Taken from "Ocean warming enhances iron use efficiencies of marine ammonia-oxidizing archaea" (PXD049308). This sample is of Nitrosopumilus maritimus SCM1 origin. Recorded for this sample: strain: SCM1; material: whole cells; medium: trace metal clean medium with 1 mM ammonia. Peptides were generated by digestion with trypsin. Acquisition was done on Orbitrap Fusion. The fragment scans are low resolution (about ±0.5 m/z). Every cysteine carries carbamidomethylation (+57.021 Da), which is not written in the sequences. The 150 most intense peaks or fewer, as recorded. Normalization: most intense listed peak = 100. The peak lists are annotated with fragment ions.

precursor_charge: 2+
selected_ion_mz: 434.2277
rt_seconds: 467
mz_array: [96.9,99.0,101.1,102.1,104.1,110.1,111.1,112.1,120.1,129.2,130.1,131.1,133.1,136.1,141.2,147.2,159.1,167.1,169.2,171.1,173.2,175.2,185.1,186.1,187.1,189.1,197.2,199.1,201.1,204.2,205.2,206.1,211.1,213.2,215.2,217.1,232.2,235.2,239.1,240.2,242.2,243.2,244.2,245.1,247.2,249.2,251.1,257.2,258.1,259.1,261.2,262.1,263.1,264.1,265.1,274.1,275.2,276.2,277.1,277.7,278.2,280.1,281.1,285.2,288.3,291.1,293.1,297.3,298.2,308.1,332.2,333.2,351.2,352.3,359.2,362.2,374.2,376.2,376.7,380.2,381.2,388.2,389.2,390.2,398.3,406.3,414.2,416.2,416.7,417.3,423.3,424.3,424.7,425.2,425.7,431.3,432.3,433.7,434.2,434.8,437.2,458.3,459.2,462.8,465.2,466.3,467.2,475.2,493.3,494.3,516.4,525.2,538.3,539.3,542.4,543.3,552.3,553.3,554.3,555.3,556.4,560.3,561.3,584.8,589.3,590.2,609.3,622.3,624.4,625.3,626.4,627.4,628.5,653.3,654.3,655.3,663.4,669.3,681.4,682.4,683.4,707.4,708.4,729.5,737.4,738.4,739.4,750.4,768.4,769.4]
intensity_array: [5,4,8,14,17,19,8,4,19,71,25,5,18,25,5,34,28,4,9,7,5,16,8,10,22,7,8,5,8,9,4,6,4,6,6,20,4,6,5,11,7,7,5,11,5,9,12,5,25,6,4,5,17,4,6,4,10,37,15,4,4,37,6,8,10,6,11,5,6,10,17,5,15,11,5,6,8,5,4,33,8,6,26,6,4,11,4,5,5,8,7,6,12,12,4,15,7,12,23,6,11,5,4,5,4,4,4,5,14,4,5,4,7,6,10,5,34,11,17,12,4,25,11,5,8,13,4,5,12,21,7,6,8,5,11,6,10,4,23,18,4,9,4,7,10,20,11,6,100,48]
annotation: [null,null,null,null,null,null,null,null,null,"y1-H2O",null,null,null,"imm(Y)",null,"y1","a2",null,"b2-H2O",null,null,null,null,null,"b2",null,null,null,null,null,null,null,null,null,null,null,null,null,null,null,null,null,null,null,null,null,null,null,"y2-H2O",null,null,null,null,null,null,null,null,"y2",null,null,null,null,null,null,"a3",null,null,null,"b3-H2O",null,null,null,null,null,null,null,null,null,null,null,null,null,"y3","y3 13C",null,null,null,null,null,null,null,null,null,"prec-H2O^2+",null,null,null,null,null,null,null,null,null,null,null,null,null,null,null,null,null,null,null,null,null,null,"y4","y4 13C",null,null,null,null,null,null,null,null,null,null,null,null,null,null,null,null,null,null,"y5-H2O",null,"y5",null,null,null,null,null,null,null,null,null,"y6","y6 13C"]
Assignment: VSEYLEK
Confidence: confident, 99%
Lower-ranked matches: none in contention
Modifications: none; Chemical formula: C39H62N8O14; Calculated mass: 866.4385 Da; Matched intensity: 32%; Protein match: Uncharacterized protein (Nmar_0045, A9A536)